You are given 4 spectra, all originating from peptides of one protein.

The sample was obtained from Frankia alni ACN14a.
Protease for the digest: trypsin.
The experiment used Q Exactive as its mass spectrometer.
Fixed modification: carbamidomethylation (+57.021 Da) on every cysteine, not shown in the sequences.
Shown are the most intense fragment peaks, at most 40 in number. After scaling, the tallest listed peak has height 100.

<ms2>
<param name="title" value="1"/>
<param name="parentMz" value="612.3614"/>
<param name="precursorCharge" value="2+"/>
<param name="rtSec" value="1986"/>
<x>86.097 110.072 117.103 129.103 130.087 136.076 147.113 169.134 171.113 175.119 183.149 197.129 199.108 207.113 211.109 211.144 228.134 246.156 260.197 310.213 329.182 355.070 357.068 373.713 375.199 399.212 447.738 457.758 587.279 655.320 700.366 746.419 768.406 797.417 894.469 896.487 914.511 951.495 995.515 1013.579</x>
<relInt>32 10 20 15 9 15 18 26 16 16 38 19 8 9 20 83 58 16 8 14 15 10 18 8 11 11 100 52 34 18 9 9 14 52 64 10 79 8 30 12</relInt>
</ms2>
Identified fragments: 211.144 -> b2, 914.511 -> y8, 457.758 -> y8²⁺, 183.149 -> a2, 86.097 -> imm L/I, 655.320 -> int(PAHSYV), 147.113 -> y1, 129.103 -> y1-H2O, 136.076 -> imm Y, 310.213 -> b3, 1013.579 -> y9, 110.072 -> imm H, 130.087 -> y1-NH3, 746.419 -> y6, 373.713 -> y6²⁺, 260.197 -> y2
Peptide: LPVPAHSYVLK (confidence 99%)

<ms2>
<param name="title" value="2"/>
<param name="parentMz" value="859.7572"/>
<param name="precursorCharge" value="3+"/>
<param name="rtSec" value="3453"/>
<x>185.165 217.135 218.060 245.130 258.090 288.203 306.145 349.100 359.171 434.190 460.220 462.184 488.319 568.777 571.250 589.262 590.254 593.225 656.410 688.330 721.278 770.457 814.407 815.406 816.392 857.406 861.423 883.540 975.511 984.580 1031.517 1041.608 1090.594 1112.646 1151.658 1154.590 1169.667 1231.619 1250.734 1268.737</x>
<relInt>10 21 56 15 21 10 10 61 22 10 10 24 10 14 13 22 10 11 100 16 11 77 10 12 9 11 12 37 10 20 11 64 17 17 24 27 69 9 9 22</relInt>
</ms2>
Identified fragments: 656.410 -> y6, 770.457 -> y7, 1169.667 -> y12, 1041.608 -> y10, 349.100 -> b3, 218.060 -> b2, 883.540 -> y8, 462.184 -> b4, 1151.658 -> y12-H2O, 589.262 -> int(PFNTE), 1268.737 -> y13, 359.171 -> int(PFN), 217.135 -> int(MI-CO), 984.580 -> y9, 1112.646 -> y11, 688.330 -> int(PFNTEV), 245.130 -> int(MI), 593.225 -> b5, 721.278 -> b6, 488.319 -> y4, 434.190 -> a4, 460.220 -> int(PFNT), 288.203 -> y2, 1250.734 -> y13-H2O
Peptide: GCMIMQPFNTEVGAGTLNPATVLR (confidence 99%)

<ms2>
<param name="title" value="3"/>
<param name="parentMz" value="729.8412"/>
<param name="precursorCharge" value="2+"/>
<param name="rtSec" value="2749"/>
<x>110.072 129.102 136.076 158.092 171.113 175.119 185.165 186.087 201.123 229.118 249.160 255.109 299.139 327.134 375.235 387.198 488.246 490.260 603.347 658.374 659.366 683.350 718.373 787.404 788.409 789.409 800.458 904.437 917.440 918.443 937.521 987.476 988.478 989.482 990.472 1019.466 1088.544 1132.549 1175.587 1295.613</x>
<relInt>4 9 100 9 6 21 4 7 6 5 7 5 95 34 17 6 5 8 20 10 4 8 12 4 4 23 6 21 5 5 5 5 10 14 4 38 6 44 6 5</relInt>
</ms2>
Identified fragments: 136.076 -> imm Y, 299.139 -> a2, 1132.549 -> y10, 1019.466 -> y9, 327.134 -> b2, 789.409 -> y7, 175.119 -> y1, 904.437 -> y8, 603.347 -> y5, 375.235 -> y3, 718.373 -> y6, 158.092 -> y1-NH3, 490.260 -> y4, 201.123 -> int(TV), 229.118 -> int(LD), 1295.613 -> y11
Peptide: YYLDDADIDTVR (confidence 99%)

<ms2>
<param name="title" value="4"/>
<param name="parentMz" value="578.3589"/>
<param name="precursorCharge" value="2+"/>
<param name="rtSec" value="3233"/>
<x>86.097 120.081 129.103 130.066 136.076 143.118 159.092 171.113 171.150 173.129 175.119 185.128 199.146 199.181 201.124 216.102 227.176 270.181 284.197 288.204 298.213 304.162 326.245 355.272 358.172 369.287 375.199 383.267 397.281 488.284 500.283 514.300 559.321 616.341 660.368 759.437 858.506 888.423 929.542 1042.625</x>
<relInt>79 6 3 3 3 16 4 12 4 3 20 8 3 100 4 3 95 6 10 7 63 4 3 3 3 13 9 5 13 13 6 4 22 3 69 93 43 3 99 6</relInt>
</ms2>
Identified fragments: 199.181 -> a2, 929.542 -> y9, 227.176 -> b2, 759.437 -> y7, 86.097 -> imm L/I, 660.368 -> y6, 298.213 -> b3, 858.506 -> y8, 559.321 -> y5, 175.119 -> y1, 143.118 -> int(AV-CO), 369.287 -> a4, 397.281 -> b4, 488.284 -> y4, 171.113 -> int(AV), 284.197 -> int(LAV), 375.199 -> y3, 185.128 -> int(LA), 270.181 -> int(AVV), 1042.625 -> y10, 383.267 -> int(LAVV), 304.162 -> y2, 201.124 -> int(VT), 171.150 -> int(VV-CO), 358.172 -> y3-NH3, 199.146 -> int(VV), 173.129 -> int(VT-CO)
Peptide: LLAVVTALAER (confidence 99%)

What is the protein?
Multifunctional fusion protein (glyQS, Q0RP65).

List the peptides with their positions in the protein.
GCMIMQPFNTEVGAGTLNPATVLR (19-42), YYLDDADIDTVR (200-211), LPVPAHSYVLK (229-239), LLAVVTALAER (955-965).

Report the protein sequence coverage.
covered=58; length=1069 residues; coverage=5%